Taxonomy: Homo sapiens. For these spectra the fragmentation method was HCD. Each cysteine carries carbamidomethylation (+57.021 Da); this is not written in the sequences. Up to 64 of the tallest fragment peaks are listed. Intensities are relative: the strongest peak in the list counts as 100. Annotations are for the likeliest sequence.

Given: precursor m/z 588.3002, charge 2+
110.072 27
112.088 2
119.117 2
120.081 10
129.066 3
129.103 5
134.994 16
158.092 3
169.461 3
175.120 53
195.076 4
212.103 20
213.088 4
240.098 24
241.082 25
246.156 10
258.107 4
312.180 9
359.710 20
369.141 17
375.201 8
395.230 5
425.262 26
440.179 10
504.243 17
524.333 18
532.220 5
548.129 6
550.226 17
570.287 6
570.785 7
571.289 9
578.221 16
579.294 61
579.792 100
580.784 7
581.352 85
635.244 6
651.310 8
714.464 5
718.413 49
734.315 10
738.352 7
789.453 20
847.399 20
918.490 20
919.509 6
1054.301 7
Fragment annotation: 175.120 [y1 +R], 312.180 [y2 +H], 425.262 [y3 +L], 524.333 [y4 +V], 581.352 [y5 +G], 718.413 [y6 +H], 359.710 [y6²⁺], 789.453 [y7 +A], 395.230 [y7²⁺], 918.490 [y8 +E], 258.107 [b2 +QE], 158.092 [y1-NH3], 240.098 [b2-H2O], 241.082 [b2-NH3], 369.141 [b3-H2O], 440.179 [b4-H2O], 578.221 [b5-NH3], 635.244 [b6-NH3], 734.315 [b7-NH3], 847.399 [b8-NH3], 579.294 [precursor-H2O²⁺], 579.792 [precursor-NH3²⁺], 110.072 [immonium H], 112.088 [immonium R-NH3]
Proposed sequence: QEEAHGVLHR
Posterior probability: 0.99
PTMs: none | Precursor error: +1.3 ppm | Bond coverage: 8 of 9